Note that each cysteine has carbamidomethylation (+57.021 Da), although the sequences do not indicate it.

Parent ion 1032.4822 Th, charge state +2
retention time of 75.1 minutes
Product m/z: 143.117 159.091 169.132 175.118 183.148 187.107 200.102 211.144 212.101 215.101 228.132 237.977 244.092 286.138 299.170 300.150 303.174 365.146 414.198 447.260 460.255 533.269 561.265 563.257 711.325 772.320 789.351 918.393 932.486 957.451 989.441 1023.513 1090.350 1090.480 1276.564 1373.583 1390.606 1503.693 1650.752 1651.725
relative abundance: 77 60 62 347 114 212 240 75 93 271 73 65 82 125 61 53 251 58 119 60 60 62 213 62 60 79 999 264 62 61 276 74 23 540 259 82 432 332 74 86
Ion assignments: 159.09 -> imm(W); 175.12 -> y1; 187.11 -> a2; 200.10 -> internal AQ; 215.10 -> b2; 228.13 -> internal LN; 286.14 -> b3; 299.17 -> internal VAQ; 303.17 -> y2; 414.20 -> b4; 460.26 -> internal AQFL; 533.27 -> a5; 561.27 -> b5; 563.26 -> y4; 772.32 -> y6-NH3; 789.35 -> y6; 918.39 -> y7; 957.45 -> b8-NH3; 989.44 -> y8; 1090.48 -> y9; 1276.56 -> y10; 1373.58 -> y11-NH3; 1390.61 -> y11; 1503.69 -> y12; 1650.75 -> y13
Candidate: DVAQFLNWTAEPEMEQR
Match probability: 0.99
Competing matches: none close
PTMs: none; Calculated mass: 2062.9418 Da; Precursor mass error: +3.9 ppm; Intensity explained: 84%; Cleavages seen: 13 of 16; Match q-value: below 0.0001; Protein: Cytochrome c domain-containing protein (PTTT1_LOCUS52094, A0A8J9SJG0); Position in protein: 208-224; Species: Phaeodactylum tricornutum; Precursor neutral mass: 2062.950 Da

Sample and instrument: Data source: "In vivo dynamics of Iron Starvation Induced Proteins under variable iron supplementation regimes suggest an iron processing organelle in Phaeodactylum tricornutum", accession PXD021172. Organism: Phaeodactylum tricornutum. The study follows the in vivo localisation of fluorescently tagged iron starvation induced proteins in the diatom Phaeodactylum tricornutum under different iron sources and iron status. A global proteomic analysis compared iron-deficient cells with iron-deficient cells exposed to the siderophore-analogue gallium-desferrichrome (Ga(III)-DFCH) to identify cellular responses to siderophores. Sample conditions: material: cells. Proteolytic enzyme: trypsin. Acquired on Q Exactive Plus.